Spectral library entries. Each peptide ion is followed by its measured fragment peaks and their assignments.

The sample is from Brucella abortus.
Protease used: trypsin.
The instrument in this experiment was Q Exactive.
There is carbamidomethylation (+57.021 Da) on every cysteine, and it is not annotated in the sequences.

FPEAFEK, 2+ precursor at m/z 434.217
120.0813	100	imm F
129.1026	18	y1-H2O
130.0869	13	y1-NH3
136.0760	2	?
147.1132	16	y1
175.1186	2	?
197.1296	2	?
199.1083	14	internal-PE-CO
201.0873	3	internal-EA
210.9797	11	?
217.1350	9	a2
219.1145	3	internal-AF
227.1027	15	internal-PE
240.1341	4	?
245.1294	5	b2
249.1353	7	?
258.1457	9	y2-H2O
272.1735	3	?
276.1566	7	y2
277.1259	9	?
298.1408	19	internal-PEA
330.1444	3	internal-EAF-H2O
348.1573	5	internal-EAF
360.6825	65	y6 2+
417.2181	9	?
423.2256	11	y3
445.2111	10	b4
494.2617	27	y4
546.2597	5	?
574.2521	8	internal-PEAFE
592.2648	3	?
605.2946	8	y5-H2O
623.3052	33	y5
720.3583	38	y6
Reliability: 99%

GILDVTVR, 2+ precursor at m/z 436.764
125.0722	1	?
128.1075	6	?
129.1026	3	?
130.0867	4	?
143.1184	64	a2
147.1137	6	?
158.0931	2	y1-NH3
159.0922	15	?
171.1134	14	b2
173.1290	100	internal-VT-CO
175.1196	12	y1
183.1136	2	internal-VT-H2O
187.0876	1	?
201.1238	20	internal-VT
211.1562	5	?
215.1393	2	?
229.1188	7	internal-LD
242.1879	1	?
256.1454	5	?
257.1612	4	y2-NH3
260.1981	10	?
272.1758	5	?
284.1400	13	?
298.1407	1	?
358.2095	5	y3-NH3
375.2365	11	y3
379.2084	2	?
395.1726	17	?
397.2233	6	?
411.2208	1	?
413.1825	2	?
446.2790	7	?
457.2805	2	y4-NH3
474.3047	47	y4
526.2725	2	?
543.3303	19	?
571.3207	2	y5-H2O
589.3315	52	y5
654.3634	23	?
672.3757	10	?
702.4163	60	y6
Reliability: 99%

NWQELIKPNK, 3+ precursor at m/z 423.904
120.0812	5	?
129.1028	67	y1-H2O
130.0677	60	?
132.0922	6	?
136.0759	6	?
147.1131	13	y1
159.0922	32	imm W
169.0765	25	?
170.0604	26	?
173.1292	4	?
175.1201	10	?
199.0871	40	?
212.1034	26	internal-PN
212.9339	11	?
214.0967	4	?
225.0665	25	?
230.1142	6	internal-QE-CO
239.0820	14	?
241.0822	4	?
242.1871	4	internal-IK
244.1291	6	y2-NH3
256.1076	7	?
258.1079	5	internal-QE
261.1570	18	y2
266.0768	5	?
267.0769	4	?
273.1357	24	a2
288.2039	4	?
295.1789	4	?
323.1724	11	?
327.1333	4	?
340.1993	12	y3-H2O
341.1838	16	y3-NH3
354.1653	4	?
356.7426	4	y6 2+
358.2089	100	y3
369.1786	12	?
371.1931	5	internal-QEL
389.2198	4	?
395.1338	5	?
397.1733	4	?
406.8808	5	?
412.2496	12	y7-H2O 2+
412.5527	20	?
444.2935	5	?
451.2628	4	?
467.2738	4	?
468.2941	11	y4-H2O
469.2796	6	y4-NH3
476.2876	30	y8-H2O 2+
476.7813	41	y8-NH3 2+
485.2886	5	y8 2+
486.3053	38	y4
498.2821	13	?
515.3304	4	?
524.1770	24	?
599.3881	20	y5
637.2623	18	?
691.2476	4	?
712.4713	12	y6
824.4659	4	?
841.5072	14	y7
952.5543	4	y8-NH3
1036.5920	4	?
Reliability: 99%

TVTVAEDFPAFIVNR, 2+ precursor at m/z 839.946
128.1073	2	?
129.1023	2	?
155.1189	3	?
173.1280	67	a2
175.1189	7	y1
183.1136	3	b2-H2O
201.1232	62	b2
258.1450	3	?
272.1560	10	?
282.1810	2	?
284.1609	46	b3-H2O
289.1618	9	y2
302.1718	30	b3
316.1296	11	?
344.6250	2	?
355.2142	14	?
373.2054	2	?
383.2303	22	b4-H2O
388.2325	16	y3
401.2445	3	b4
415.1852	2	internal-VAED
436.2517	2	?
454.2663	8	b5-H2O
466.2278	2	?
472.2756	2	b5
484.2369	2	?
498.2234	2	?
501.3141	14	y4
516.2318	5	?
648.3823	7	y5
698.3433	2	b7-H2O
719.4224	7	y6
799.4420	2	y7-NH3
816.4743	100	y7
963.5441	69	y8
1078.5729	50	y9
1189.5940	3	y10-H2O
1191.5911	2	?
1207.6143	58	y10
1261.6246	2	y11-NH3
1278.6521	89	y11
1279.3362	2	?
1377.7264	19	y12
1378.7081	10	?
1478.7748	20	y13
Reliability: 99%

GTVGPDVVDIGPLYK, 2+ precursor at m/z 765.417
127.0870	4	internal-GP-CO
129.1027	3	y1-H2O
136.0760	5	imm Y
141.0665	4	b2-H2O
147.1133	9	y1
155.0817	5	internal-GP
157.1264	12	?
159.0766	18	b2
175.1193	3	?
185.1250	25	?
210.9504	20	?
212.1394	9	?
213.0880	24	internal-PD
240.1351	23	b3-H2O
254.1144	4	?
258.1184	12	?
268.1650	4	internal-IGP
269.1606	4	?
270.1136	34	?
286.1411	3	internal-DIG
297.1570	4	b4-H2O
310.1762	25	y2
312.1563	22	internal-PDV
315.1674	13	b4
329.1829	3	?
341.1836	31	?
351.1649	3	?
357.1780	10	?
369.1768	27	internal-VGPD
371.1935	15	?
383.2316	3	?
403.2362	3	?
411.2297	3	?
423.2249	4	?
440.2507	17	?
442.2675	10	?
468.2467	10	?
470.2635	5	?
520.3160	30	y4
526.2525	10	internal-PDVVD
577.3367	71	y5
608.3350	27	y11 2+
690.4191	52	y6
696.3652	5	?
742.8129	3	?
769.4965	30	?
771.4927	4	?
805.4465	77	y7
870.5413	5	?
871.5477	9	?
904.5152	100	y8
909.5460	4	?
927.5652	40	?
928.5696	51	?
1003.5848	31	y9
1058.6083	27	?
1059.6094	57	?
1118.6156	29	y10
1157.6636	4	?
1158.6711	13	?
1215.6602	52	y11
1272.3768	4	?
1272.6875	60	y12
1344.7427	5	?
Reliability: 99%

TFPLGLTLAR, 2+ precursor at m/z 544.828
120.0813	15	imm F
158.0955	3	y1-NH3
171.1133	1	internal-LG
175.1196	12	y1
176.1075	2	?
177.1020	4	?
183.1496	51	internal-PL-CO
211.1446	16	internal-PL
221.1291	73	a2
249.1239	10	b2
268.1656	11	internal-PLG
276.1668	7	?
353.2549	5	?
359.2408	3	y3
383.2070	2	?
420.7704	29	y8 2+
447.7637	5	?
460.2890	16	y4
573.3745	8	y5
613.3680	2	y6-NH3
630.3951	100	y6
743.4794	47	y7
822.5189	2	y8-H2O
823.5084	3	y8-NH3
840.5320	94	y8
1067.6198	16	?
Reliability: 99%